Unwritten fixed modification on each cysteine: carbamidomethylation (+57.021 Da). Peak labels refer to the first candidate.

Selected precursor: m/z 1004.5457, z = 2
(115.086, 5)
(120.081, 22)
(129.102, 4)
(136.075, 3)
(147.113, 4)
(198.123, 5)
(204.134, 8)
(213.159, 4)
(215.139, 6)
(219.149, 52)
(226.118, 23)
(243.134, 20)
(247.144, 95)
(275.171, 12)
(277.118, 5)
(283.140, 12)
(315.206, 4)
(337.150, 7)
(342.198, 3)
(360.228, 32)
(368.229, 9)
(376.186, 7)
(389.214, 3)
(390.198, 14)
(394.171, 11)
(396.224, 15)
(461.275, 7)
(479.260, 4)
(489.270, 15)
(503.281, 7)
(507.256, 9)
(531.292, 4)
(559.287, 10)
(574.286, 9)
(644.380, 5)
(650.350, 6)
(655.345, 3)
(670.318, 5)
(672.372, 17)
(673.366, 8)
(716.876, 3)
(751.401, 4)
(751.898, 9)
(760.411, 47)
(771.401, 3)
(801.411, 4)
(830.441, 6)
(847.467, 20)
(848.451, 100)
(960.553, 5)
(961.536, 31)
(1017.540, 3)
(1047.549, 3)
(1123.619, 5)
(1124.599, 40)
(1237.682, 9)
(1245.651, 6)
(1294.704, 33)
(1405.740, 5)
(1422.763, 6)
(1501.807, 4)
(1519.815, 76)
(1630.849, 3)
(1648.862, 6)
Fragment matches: 147.113: y(1), 204.134: y(2), 275.171: y(3), 390.198: y(4), 503.281: y(5), 650.350: y(6), 751.401: y(7), 848.451: y(8), 961.536: y(9), 1124.599: y(10), 1237.682: y(11), 1294.704: y(12), 1422.763: y(13), 1519.815: y(14), 760.411: y(14)++, 1648.862: y(15), 247.144: b(2), 360.228: b(3), 489.270: b(4), 771.401: b(7), 1047.549: b(9), 129.102: y(1)-H2O, 830.441: y(8)-H2O, 1405.740: y(13)-NH3, 1501.807: y(14)-H2O, 751.898: y(14)-NH3++, 1630.849: y(15)-H2O, 219.149: a(2), 461.275: a(4), 198.123: PQ-CO internal, 213.159: VI internal, 215.139: IE-CO internal, 226.118: PQ internal, 243.134: IE internal, 283.140: PQG internal, 376.186: FLN[Deamidated] internal, 396.224: PQGL internal, 559.287: PQGLY internal, 574.286: PTFLN[Deamidated] internal, 672.372: PQGLYL internal, 120.081: imm. F, 136.075: imm. Y
Assignment: FVIEPQGLYLPTFLN[Deamidated]AGK
Confidence in the match: high
Modified residues: deamidation on N15; Formula: C97H146N20O26; Precursor error: +2.6 ppm; Share of listed intensity explained: 86%; Backbone bonds with an ion: 16 of 17; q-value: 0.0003; Precursor neutral mass: 2007.077 Da

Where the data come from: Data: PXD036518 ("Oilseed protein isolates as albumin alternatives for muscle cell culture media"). Conditions of this sample: organism: Brassica napus; material: rapeseed protein isolate; extract: alkaline extraction, acid precipitation, soluble at pH 7.2, ultrafiltration 3 kDa. Proteins were cut into peptides with trypsin. Acquisition: HCD on Orbitrap Exploris 480.